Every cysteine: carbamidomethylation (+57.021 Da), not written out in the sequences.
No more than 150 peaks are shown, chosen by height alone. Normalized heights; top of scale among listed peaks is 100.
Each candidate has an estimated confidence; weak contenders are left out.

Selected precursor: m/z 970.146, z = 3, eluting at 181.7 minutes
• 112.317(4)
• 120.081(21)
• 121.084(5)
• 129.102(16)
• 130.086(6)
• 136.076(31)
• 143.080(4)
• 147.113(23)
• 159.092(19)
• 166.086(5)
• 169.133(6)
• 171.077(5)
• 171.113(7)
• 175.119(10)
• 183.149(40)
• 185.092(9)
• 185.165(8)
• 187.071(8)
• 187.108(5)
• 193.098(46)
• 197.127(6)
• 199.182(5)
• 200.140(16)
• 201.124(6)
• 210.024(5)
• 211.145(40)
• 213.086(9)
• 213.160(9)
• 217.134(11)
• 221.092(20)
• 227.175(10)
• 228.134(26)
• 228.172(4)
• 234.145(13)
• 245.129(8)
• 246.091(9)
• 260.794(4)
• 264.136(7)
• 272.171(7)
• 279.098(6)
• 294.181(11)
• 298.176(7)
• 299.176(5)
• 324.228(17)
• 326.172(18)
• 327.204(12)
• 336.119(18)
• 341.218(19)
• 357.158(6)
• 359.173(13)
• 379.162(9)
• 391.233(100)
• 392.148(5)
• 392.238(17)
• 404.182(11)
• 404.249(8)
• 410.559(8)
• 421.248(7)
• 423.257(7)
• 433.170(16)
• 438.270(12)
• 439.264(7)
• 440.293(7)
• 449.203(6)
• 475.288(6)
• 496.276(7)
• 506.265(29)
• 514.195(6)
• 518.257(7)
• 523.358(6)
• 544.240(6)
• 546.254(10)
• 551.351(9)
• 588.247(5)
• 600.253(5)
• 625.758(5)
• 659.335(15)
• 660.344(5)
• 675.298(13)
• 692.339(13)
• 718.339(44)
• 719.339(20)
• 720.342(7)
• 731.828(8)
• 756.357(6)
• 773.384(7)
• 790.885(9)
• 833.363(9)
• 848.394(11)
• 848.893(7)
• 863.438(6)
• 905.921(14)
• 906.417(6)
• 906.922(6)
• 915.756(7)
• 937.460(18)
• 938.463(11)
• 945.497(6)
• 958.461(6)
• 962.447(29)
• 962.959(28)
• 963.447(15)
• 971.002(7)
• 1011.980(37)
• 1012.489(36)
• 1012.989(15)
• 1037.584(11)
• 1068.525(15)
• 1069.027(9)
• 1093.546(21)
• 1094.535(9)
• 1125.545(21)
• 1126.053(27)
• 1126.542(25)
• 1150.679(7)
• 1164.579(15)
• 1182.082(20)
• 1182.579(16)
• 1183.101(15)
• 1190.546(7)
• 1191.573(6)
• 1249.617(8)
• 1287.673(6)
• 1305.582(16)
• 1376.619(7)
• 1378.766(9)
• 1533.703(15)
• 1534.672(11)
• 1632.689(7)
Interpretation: GYDPLLNLVLDDTTEFLRDPDDPFK
Certainty: 0.99
Modified residues: none
Molecular formula: C132H198N30O44
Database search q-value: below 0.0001
Protein: U6 snRNA-associated Sm-like protein LSm7 (DPMN_031309, A0A9D4RH74)
Annotated peaks: 391.23 y3 | 193.10 a2 | 718.34 y6 | 183.15 internal-PL-CO | 211.15 internal-PL | 1011.98 y17++ | 1012.49 y17++ isotope | 136.08 immonium Y | 962.45 y16++ | 506.27 y4 | 1126.05 y19++ isotope | 228.13 internal-LN | 147.11 y1 | 1125.55 y19++ | 120.08 immonium F | 1182.08 y20++ | 221.09 b2 | 719.34 y6 isotope | 341.22 internal-LLN | 336.12 b3 | 326.17 internal-DPL | 324.23 internal-PLL | 392.24 y3 isotope | 1182.58 y20++ isotope | 433.17 b4 | 129.10 y1-H2O | 200.14 internal-LN-CO | 659.34 b6 | 1068.53 y18++ | 1012.99 y17++ 2nd isotope | 327.20 internal-NLV | 438.27 internal-PLLN | 294.18 y2 | 217.13 internal-PF-CO | 848.39 y14++ | 227.18 internal-LL | 546.25 b5 | 551.35 internal-PLLNL | 1069.03 y18++ isotope | 833.36 y7 | 213.16 internal-LV | 790.89 y13++ | 213.09 internal-DP | 185.09 internal-DP-CO | 1249.62 y10 | 245.13 internal-PF | 185.17 internal-LV-CO | 518.26 a5 | 773.38 b7 | 848.89 y14++ isotope | 720.34 y6 2nd isotope | 756.36 b7-NH3 | 279.10 internal-YD | 130.09 y1-NH3 | 121.08 immonium F isotope | 199.18 internal-LL-CO

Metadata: Derived from Dreissena rostriformis bugensis. Sample details: material: digestive gland. Digestion: trypsin. Instrument | Q Exactive HF-X.